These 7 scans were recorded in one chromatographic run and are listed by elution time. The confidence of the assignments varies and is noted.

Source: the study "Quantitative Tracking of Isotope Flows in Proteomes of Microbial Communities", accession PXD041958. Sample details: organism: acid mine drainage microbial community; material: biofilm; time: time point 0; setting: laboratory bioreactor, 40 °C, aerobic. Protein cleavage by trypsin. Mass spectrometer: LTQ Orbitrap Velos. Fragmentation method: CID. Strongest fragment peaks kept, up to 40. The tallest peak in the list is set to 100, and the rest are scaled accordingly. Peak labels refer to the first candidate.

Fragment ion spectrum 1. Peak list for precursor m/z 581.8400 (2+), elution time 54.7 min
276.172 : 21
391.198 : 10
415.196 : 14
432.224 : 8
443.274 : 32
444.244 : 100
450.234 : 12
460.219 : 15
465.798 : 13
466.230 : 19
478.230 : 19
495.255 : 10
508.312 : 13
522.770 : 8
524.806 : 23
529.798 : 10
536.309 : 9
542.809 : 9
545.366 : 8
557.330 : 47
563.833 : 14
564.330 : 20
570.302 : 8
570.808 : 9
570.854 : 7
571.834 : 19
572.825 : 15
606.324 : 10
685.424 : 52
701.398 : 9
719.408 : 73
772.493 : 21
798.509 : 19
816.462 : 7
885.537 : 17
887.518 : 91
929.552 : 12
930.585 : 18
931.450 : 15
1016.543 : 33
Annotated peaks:
mz,ion
276.172,b2
391.198,b3
508.312,y10^2
545.366,y5
772.493,y8
816.462,b8
887.518,y9
929.552,b9
Hits:
1. FKDGGIVVISK (prob. 90%)
Molecular formula: C54H91N13O15; Calculated monoisotopic mass: 1161.6758 Da

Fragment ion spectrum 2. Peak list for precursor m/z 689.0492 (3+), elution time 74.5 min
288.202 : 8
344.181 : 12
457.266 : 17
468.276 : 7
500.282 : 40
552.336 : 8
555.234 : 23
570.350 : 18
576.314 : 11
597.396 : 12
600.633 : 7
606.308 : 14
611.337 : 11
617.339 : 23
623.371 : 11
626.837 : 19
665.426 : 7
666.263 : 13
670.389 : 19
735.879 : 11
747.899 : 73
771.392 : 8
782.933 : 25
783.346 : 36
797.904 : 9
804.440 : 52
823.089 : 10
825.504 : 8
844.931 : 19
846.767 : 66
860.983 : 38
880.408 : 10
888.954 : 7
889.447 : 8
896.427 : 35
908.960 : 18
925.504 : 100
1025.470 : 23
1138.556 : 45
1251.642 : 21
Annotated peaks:
mz,ion
344.181,b3
457.266,b4
468.276,y8^2
500.282,y4
552.336,b5-H2O
570.350,b5
576.314,y10^2
617.339,y16^3
626.837,y11^2
665.426,b6-H2O
670.389,y6
747.899,y13^2
782.933,b14^2
804.440,y14^2
860.983,y15^2
925.504,y16^2
Hits:
1. TLELILETSEHKGIPVER via the M+1 peak (prob. 99%)
Molecular formula: C91H154N24O30; Calculated monoisotopic mass: 2063.1263 Da

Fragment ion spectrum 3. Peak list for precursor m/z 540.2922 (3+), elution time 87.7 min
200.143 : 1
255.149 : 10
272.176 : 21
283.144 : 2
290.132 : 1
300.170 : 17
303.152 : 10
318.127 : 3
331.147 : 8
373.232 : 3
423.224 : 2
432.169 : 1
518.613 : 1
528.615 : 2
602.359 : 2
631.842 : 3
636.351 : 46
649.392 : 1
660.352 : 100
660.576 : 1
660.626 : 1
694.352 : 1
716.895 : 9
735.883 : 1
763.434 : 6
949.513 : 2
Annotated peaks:
mz,ion
272.176,a2
300.170,b2
373.232,y6^2
631.842,y11^2
660.352,y12^2
716.895,y13^2
Hits:
1. WLGGMLTN(+0.98)LQ(+0.98)TVRK (prob. 75%)

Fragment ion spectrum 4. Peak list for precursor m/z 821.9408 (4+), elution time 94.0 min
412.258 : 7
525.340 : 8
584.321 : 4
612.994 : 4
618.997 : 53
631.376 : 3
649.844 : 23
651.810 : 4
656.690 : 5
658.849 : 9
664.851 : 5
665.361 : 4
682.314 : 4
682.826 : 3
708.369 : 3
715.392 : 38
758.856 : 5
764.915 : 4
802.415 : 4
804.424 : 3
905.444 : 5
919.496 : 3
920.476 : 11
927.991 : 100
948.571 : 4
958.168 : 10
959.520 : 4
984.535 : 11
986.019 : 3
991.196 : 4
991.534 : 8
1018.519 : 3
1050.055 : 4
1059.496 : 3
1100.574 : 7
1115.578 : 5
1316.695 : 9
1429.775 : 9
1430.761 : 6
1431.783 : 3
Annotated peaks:
mz,ion
412.258,b5
525.340,b6
618.997,y17^3
656.690,y18^3
664.851,y12^2
764.915,y14^2
920.476,y25^3
927.991,y17^2
958.168,y26^3
984.535,y18^2
991.196,y27^3
991.534,y27^3 13C
1050.055,y19^2
1100.574,y20^2
1316.695,b13
1429.775,b14
Hits:
1. AAGLVLPYAEVTMIPQTTVPLEGKEAQAMVR via the M+1 peak (prob. 90%)
Molecular formula: C146H243N37O44S2; Calculated monoisotopic mass: 3282.7356 Da

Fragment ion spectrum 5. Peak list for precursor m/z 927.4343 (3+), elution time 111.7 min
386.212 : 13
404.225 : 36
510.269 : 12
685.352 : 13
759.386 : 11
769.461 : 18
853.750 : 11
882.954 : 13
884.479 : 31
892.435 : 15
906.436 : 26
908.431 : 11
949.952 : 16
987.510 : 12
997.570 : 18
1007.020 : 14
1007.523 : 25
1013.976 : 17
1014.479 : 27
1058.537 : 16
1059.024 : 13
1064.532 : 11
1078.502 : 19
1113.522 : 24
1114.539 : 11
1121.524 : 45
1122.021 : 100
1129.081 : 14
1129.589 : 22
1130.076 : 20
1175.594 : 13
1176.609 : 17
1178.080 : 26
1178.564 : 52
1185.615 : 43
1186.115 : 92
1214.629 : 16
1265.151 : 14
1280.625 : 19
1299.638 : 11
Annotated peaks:
mz,ion
685.352,y13^2
892.435,y17^2
908.431,y25^3
949.952,y18^2
1014.479,y19^2
1078.502,y20^2
1113.522,y21-NH3^2
1122.021,y21^2
1178.564,y22^2
1280.625,y24^2
Hits:
1. GYGFISQEN(+0.98)GEDIFVHYSAIGGSGFK (prob. 85%)
Molecular formula: C127H178N30O41; Calculated monoisotopic mass: 2779.2766 Da

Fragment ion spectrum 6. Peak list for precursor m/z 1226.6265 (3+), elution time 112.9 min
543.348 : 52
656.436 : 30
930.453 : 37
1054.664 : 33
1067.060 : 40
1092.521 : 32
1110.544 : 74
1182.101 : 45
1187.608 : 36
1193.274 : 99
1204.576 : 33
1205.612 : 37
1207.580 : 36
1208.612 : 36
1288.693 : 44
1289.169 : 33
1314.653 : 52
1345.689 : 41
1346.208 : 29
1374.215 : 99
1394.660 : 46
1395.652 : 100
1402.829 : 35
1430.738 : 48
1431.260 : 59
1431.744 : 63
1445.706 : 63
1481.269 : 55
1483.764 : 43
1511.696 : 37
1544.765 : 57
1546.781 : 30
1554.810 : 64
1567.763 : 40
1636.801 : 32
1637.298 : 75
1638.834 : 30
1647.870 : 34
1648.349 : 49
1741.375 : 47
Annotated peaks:
mz,ion
543.348,y5
656.436,y6
930.453,b9
1054.664,y10
1067.060,y20^2
1182.101,y22^2
1193.274,y34^3
1314.653,b13
1345.689,y25^2
1374.215,y26^2
1430.738,y27^2
1445.706,b14
1481.269,y28^2
1544.765,b15
1554.810,y29^2
1567.763,b30^2
1638.834,y31-H2O^2
1647.870,y31^2
Hits:
1. VPGEGEFTLGDVLMVSDEQ(+0.98)GTLFAEGNKVLPVTVK via the M+1 peak (prob. 80%)
2. VPGEGEFTLGDVLMVSDEQGTLFAEGN(+0.98)KVLPVTVK via the M+1 peak (prob. 5%)

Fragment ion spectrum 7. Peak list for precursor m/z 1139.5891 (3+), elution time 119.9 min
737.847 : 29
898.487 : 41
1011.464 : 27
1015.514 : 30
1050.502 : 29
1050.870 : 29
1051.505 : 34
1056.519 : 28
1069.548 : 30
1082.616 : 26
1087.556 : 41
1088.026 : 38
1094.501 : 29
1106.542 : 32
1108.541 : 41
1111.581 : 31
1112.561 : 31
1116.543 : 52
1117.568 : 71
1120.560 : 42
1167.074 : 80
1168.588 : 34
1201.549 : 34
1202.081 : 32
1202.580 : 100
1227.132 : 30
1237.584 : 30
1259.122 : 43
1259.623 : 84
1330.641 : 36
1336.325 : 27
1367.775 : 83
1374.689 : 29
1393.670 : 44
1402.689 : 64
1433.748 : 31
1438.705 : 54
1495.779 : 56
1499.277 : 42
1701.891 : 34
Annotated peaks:
mz,ion
898.487,b9
1050.502,y21-H2O^2
1082.616,b11
1116.543,y22^2
1167.074,y23^2
1202.580,y24^2
1227.132,y25-CH4SO^2
1259.122,y25^2
1259.623,y25^2 13C
1393.670,y28-H2O^2
1402.689,y28^2
Hits:
1. IALELAGTELATNMGMLGALAGLTHAVTM(+15.99)DGLDK via the M+2 peak (prob. 25%)
2. IALELAGTELATNMGM(+15.99)LGALAGLTHAVTMDGLDK via the M+2 peak (prob. 20%)
3. IALELAGTELATNM(+15.99)GMLGALAGLTHAVTMDGLDK via the M+2 peak (prob. 15%)
Positional isomers that this scan does not fully resolve.